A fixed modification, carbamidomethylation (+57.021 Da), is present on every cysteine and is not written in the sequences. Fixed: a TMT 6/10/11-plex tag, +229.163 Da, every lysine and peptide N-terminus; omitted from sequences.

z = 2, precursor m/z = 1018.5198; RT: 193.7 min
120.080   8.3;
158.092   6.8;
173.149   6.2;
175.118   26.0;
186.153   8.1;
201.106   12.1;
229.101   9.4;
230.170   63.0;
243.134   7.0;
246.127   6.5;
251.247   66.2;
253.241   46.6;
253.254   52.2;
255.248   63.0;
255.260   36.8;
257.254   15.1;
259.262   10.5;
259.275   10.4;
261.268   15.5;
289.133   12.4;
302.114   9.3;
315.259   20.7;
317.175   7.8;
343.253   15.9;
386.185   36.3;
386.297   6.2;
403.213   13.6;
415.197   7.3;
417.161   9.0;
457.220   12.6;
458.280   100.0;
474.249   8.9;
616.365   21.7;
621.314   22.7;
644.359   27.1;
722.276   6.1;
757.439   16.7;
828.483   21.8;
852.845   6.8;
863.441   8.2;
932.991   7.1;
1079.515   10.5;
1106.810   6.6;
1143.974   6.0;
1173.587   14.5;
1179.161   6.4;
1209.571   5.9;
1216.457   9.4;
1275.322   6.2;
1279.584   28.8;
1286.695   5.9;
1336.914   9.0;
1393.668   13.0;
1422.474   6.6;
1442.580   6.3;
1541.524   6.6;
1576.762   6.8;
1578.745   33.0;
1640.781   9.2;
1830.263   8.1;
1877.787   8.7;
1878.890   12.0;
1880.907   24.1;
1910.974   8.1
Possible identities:
1. LDWIAESELEFAPMR [99%]
Modifications: only the fixed ones; Mass error: -1.8 ppm; Bond coverage: 12 of 14; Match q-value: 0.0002; Source protein: Vitellogenin domain-containing protein (MGAL_10B068583, A0A8B6DJL7); Observed mass: 2035.025 Da; Residues whose order the peaks leave open: S7-E8, P13-M14
Ion assignments:
120.080   8.3 immonium F;
158.092   6.8 y1-17;
173.149   6.2 none;
175.118   26.0 y1;
186.153   8.1 none;
201.106   12.1 internal-PM-28;
229.101   9.4 internal-PM;
230.170   63.0 tag ion;
243.134   7.0 internal-EL;
246.127   6.5 none;
251.247   66.2 none;
253.241   46.6 none;
253.254   52.2 none;
255.248   63.0 none;
255.260   36.8 none;
257.254   15.1 none;
259.262   10.5 none;
259.275   10.4 none;
261.268   15.5 none;
289.133   12.4 y2-17;
302.114   9.3 internal-DW;
315.259   20.7 a1;
317.175   7.8 none;
343.253   15.9 b1;
386.185   36.3 y3-17;
386.297   6.2 none;
403.213   13.6 y3;
415.197   7.3 internal-DWI;
417.161   9.0 internal-AESE;
457.220   12.6 y4-17;
458.280   100.0 b2;
474.249   8.9 y4;
616.365   21.7 a3;
621.314   22.7 y5;
644.359   27.1 b3;
722.276   6.1 none;
757.439   16.7 b4;
828.483   21.8 b5;
852.845   6.8 none;
863.441   8.2 y7;
932.991   7.1 none;
1079.515   10.5 y9;
1106.810   6.6 none;
1143.974   6.0 none;
1173.587   14.5 b8;
1179.161   6.4 none;
1209.571   5.9 none;
1216.457   9.4 none;
1275.322   6.2 none;
1279.584   28.8 y11;
1286.695   5.9 b9;
1336.914   9.0 none;
1393.668   13.0 none;
1422.474   6.6 none;
1442.580   6.3 none;
1541.524   6.6 none;
1576.762   6.8 none;
1578.745   33.0 y13;
1640.781   9.2 none;
1830.263   8.1 none;
1877.787   8.7 none;
1878.890   12.0 none;
1880.907   24.1 none;
1910.974   8.1 none

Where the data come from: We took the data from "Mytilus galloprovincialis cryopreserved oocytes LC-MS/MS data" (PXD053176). Organism: Mytilus galloprovincialis. The sample: material: oocytes; multiplexed conditions: seawater control, DMSO 1.5 M, ethylene glycol 1.5 M, each cryoprotectant with flash freezing or monitored slow freezing; fraction: 5. The protease here was trypsin. Mass spectrometer: LTQ Orbitrap Elite.